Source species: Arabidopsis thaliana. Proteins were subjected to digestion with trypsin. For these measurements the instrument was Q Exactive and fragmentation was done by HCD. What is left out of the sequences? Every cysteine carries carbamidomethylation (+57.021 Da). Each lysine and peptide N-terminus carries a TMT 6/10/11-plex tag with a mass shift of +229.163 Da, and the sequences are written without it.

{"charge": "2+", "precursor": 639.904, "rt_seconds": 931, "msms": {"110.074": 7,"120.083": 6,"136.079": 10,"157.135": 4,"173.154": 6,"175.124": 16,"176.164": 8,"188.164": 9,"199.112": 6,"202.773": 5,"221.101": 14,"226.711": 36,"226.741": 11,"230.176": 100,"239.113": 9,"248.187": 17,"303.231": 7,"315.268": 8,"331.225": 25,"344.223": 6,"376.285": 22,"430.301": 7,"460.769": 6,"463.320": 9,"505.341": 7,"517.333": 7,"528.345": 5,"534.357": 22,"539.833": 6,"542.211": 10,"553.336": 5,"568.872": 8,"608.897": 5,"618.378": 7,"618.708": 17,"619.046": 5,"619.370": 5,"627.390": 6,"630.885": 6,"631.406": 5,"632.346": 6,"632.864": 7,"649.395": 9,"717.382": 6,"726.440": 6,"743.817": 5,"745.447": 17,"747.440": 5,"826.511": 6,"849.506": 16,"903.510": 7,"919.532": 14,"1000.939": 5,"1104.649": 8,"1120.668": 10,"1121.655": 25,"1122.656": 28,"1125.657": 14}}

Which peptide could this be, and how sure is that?
  TVSLDASK - 99%

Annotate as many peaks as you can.
230.18: intact tag | 303.23: a1 | 331.23: b1 | 376.29: y1 | 430.30: b2 | 463.32: y2 | 517.33: b3 | 534.36: y3 | 630.89: prec-H2O++ | 649.40: y4 | 745.45: b5 | 849.51: y6 | 903.51: b7

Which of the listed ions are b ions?
b1, b2, b3, b5 and b7.

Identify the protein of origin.
Dihydropyrimidine dehydrogenase (NADP(+)), chloroplastic (PYD1, Q9LVI9), residues 94 to 101 (not unique: other genes encoding it, 1).

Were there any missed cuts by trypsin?
Missed sites: 0.